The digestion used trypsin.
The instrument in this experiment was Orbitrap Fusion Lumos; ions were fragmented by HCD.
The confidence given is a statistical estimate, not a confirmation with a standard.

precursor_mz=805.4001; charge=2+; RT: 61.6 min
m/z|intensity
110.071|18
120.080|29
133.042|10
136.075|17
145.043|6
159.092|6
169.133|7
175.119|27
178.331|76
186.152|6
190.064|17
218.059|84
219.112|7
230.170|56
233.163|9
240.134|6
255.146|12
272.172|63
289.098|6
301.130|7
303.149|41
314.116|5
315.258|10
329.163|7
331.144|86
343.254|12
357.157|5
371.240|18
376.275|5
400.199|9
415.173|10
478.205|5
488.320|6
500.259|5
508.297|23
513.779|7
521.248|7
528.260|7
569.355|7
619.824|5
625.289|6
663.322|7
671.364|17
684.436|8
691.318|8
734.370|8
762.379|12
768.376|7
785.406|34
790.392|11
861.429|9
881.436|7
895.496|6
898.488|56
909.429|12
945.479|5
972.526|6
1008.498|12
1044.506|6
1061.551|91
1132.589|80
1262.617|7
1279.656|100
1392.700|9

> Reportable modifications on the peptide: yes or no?
Yes. Modification entry: carbamidomethylation on C1.

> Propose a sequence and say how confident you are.
C[Carbamidomethyl]GIFAYLNYHVPR
Confidence: confident

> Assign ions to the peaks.
110.071	imm. H
120.080	imm. F
133.042	a1
136.075	imm. Y
175.119	y1
190.064	a2
218.059	b2
219.112	int FA
255.146	y2-NH3
272.172	y2
301.130	int YH
303.149	a3
331.144	b3
371.240	y3
400.199	int YHV
415.173	int NYH
508.297	y4
671.364	y5
768.376	y6-NH3
785.406	y6
898.488	y7
1061.551	y8
1132.589	y9
1279.656	y10